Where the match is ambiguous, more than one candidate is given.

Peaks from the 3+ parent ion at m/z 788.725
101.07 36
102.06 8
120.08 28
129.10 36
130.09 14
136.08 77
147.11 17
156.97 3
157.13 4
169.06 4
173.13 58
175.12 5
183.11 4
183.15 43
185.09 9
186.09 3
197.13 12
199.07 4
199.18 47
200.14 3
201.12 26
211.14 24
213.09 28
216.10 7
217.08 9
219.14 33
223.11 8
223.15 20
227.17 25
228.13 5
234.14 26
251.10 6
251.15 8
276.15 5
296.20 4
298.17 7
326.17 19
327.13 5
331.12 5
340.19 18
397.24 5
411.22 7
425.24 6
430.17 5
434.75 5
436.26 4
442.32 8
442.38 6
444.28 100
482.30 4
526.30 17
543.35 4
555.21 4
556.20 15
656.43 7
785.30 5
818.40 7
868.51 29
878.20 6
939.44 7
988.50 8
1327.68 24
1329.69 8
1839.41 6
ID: LLSEFSAM(ox)EGENTAPDIVPLSK
Match confidence: 90%
PTMs: oxidation on M8 | Formula: C103H166N24O37S | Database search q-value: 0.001 | Neutral mass: 2363.153 Da | Residues whose order the peaks leave open: S3-A14, P15-D16, P19-L20
Peaks accounted for: 102.06 is imm. E; 120.08 is imm. F; 129.10 is y1-18; 130.09 is y1-17; 147.11 is y1; 199.18 is a2; 227.17 is b2; 234.14 is y2; 296.20 is b3-18; 298.17 is PLS internal; 326.17 is PDI internal; 397.24 is VPLS internal; 425.24 is b4-18; 434.75 is y8^2+; 444.28 is y4; 543.35 is y5; 656.43 is y6; 868.51 is y8

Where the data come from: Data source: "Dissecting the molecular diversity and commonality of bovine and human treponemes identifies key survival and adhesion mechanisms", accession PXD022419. Experimental condition: material: cell pellet. Digestion: trypsin. Source instrument: Q Exactive.